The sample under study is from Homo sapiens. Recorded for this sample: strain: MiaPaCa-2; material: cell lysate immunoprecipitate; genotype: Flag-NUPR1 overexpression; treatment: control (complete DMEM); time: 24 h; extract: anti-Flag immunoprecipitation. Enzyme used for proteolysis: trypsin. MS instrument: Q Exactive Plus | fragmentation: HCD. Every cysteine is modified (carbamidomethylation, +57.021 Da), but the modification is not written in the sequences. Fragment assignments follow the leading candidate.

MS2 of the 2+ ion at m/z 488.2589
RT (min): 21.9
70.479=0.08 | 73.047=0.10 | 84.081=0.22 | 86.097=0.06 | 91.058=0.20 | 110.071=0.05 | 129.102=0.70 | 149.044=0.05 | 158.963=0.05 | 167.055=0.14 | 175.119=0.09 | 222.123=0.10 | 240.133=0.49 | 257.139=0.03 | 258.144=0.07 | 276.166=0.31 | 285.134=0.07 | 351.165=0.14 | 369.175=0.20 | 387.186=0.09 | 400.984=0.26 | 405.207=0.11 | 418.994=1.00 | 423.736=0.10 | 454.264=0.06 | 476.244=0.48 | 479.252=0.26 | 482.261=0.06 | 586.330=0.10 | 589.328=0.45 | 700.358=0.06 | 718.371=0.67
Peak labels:
718.371	y6
240.133	b2-H2O
476.244	y4
589.328	y5
276.166	y2
479.252	p-H2O 2+
84.081	imm. K-NH3
369.175	b3-H2O
405.207	y3
423.736	y7 2+
387.186	b3
175.119	y1
258.144	b2
482.261	b4-H2O
86.097	imm. L/I
Leading candidate: EKEIAETR, confident, 99%
Monoisotopic mass: 974.5033 Da | Error: -0.0 ppm | Share of listed intensity explained: 53% | Cleavages seen: 7 of 7 | Protein match: Nucleoprotein TPR (TPR, P12270) | Protein positions: 1206-1213 | Order not fixed by the main ion series: none